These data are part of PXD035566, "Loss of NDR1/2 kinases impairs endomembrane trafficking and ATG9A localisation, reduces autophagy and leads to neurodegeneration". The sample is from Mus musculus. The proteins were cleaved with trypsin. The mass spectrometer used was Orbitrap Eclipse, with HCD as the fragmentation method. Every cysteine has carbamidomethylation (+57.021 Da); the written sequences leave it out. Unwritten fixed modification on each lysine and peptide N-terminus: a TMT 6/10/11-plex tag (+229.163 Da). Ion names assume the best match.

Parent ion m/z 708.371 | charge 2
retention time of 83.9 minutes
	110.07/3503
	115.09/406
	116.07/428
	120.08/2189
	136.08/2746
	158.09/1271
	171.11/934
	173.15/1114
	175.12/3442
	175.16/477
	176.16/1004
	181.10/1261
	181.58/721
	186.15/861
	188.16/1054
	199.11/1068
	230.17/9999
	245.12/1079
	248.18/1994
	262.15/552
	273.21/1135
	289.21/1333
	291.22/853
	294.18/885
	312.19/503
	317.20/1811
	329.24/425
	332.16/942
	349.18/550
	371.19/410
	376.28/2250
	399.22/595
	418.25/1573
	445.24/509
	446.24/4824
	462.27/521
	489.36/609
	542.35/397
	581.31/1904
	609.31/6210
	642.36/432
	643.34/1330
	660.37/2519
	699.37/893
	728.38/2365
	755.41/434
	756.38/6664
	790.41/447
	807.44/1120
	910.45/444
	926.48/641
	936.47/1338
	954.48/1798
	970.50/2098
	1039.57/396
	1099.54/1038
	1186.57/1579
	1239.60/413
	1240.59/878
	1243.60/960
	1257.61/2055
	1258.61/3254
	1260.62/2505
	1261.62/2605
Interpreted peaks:
m/z 175.12: y1 +R
m/z 262.15: y2 +S
m/z 349.18: y3 +S
m/z 462.27: y4 +L
m/z 660.37: y6 +PT
m/z 807.44: y7 +F
m/z 970.50: y8 +Y
m/z 1099.54: y9 +E
m/z 317.20: b1 +S
m/z 446.24: b2 +E
m/z 609.31: b3 +Y
m/z 756.38: b4 +F
m/z 954.48: b6 +PT
m/z 158.09: y1-NH3
m/z 245.12: y2-NH3
m/z 332.16: y3-NH3
m/z 445.24: y4-NH3
m/z 642.36: y6-H2O
m/z 643.34: y6-NH3
m/z 790.41: y7-NH3
m/z 936.47: b6-H2O
m/z 289.21: a1
m/z 418.25: a2
m/z 581.31: a3
m/z 728.38: a4
m/z 926.48: a6
m/z 699.37: prec-H2O++
m/z 171.11: internal PT-CO
m/z 181.10: internal PT-H2O
m/z 199.11: internal PT
m/z 294.18: internal PTL-H2O
m/z 312.19: internal PTL
m/z 399.22: internal PTLS
m/z 120.08: Imm-F
m/z 136.08: Imm-Y
m/z 230.17: intact tag
Leading candidate: SEYFPTLSSR (high)
Elemental formula: C61[13C]4H99N14[15N]O20
Theoretical neutral mass: 1414.7295 Da
Matched intensity: 68%
Bonds covered: 8 of 9
Neutral mass: 1414.727 Da